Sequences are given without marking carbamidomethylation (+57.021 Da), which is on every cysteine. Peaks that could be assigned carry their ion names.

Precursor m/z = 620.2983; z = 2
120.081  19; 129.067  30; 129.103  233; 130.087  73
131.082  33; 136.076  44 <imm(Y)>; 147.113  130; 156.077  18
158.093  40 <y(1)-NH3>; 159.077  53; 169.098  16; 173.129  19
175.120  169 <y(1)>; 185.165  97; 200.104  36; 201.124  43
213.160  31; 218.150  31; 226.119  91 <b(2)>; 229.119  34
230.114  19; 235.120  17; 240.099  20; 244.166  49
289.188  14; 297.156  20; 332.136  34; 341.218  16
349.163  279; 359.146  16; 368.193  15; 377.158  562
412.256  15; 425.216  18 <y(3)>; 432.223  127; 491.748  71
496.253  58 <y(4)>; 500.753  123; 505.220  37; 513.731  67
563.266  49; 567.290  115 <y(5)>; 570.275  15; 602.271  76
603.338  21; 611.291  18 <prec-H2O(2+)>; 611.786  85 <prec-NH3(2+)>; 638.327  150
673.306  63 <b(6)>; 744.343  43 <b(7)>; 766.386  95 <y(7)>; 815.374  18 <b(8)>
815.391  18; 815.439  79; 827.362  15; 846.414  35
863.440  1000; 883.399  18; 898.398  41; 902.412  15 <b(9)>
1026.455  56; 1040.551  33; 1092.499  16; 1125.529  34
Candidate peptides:
1) QPM(ox)TAQAASYR (prob. 80%)
2) QPM(ox)TQAAASYR (prob. 5%)
The order of two neighbouring residues is in doubt.
Precursor neutral mass: 1238.582 Da

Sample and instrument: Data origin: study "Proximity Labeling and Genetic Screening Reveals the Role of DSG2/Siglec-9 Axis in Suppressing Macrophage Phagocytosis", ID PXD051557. Species: Homo sapiens. Recorded for this sample: strain: A375 melanoma cell line; material: cells; extract: streptavidin enrichment of biotinylated proteins. The digest was prepared with trypsin. The mass spectrometer used was Q Exactive, with HCD as the fragmentation method.